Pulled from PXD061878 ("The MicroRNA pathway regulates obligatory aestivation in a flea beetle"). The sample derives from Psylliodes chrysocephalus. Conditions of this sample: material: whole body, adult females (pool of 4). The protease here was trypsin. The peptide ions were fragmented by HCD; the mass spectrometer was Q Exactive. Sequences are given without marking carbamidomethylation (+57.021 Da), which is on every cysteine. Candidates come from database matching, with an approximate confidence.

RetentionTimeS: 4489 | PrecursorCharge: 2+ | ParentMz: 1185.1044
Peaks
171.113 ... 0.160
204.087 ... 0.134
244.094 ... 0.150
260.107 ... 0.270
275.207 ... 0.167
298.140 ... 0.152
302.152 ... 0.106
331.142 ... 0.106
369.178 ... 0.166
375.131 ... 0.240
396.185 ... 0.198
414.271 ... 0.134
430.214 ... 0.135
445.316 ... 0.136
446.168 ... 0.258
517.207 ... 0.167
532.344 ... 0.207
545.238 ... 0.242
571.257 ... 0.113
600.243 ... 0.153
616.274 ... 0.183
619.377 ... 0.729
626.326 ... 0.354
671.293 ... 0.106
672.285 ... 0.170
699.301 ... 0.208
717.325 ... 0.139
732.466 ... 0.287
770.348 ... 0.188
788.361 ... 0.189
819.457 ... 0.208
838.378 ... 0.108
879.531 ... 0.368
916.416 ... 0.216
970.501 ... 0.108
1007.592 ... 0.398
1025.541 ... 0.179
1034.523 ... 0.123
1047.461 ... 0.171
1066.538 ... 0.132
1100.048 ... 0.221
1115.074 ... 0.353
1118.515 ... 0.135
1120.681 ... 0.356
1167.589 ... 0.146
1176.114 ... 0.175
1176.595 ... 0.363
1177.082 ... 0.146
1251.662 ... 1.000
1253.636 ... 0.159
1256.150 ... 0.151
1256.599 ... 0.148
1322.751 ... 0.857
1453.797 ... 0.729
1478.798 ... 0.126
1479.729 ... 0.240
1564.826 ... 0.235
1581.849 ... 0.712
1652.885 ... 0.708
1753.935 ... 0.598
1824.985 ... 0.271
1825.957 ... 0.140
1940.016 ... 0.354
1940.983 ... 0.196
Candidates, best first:
* VAMQDATAQMAMLQFISSGLKK (prob. 99%)
Formula: C102H173N27O31S3
Calculated monoisotopic mass: 2368.1953 Da
Error: -0.4 ppm
Bonds covered: 18 of 21
Protein: Aconitate hydratase, mitochondrial (PSYICH_LOCUS15597, A0A9P0GMS2)
Protein positions: 102-123
Residues whose order the peaks leave open: V1-A2, G19-L20
Explained peaks: y2 = 275.21 | y4 = 445.32 | y5 = 532.34 | y6 = 619.38 | y7 = 732.47 | y8 = 879.53 | y9 = 1007.59 | y10 = 1120.68 | y12 = 1322.75 | y13 = 1453.80 | y14 = 1581.85 | y15 = 1652.89 | y16 = 1753.94 | y17 = 1824.99 | y18 = 1940.02 | y18^2+ = 970.50 | y19^2+ = 1034.52 | y20^2+ = 1100.05 | b2 = 171.11 | b3 = 302.15 | b4 = 430.21 | b5 = 545.24 | b6 = 616.27 | b7 = 717.33 | b8 = 788.36 | b9 = 916.42 | b10 = 1047.46 | b11 = 1118.52 | y14-NH3 = 1564.83 | y19-H2O^2+ = 1025.54 | b7-H2O = 699.30 | b8-H2O = 770.35 | p-H2O^2+ = 1176.11 | p-NH3^2+ = 1176.60 | int QD = 244.09 | int MQ = 260.11 | int AMQ = 331.14 | int MQD = 375.13 | int AMQD = 446.17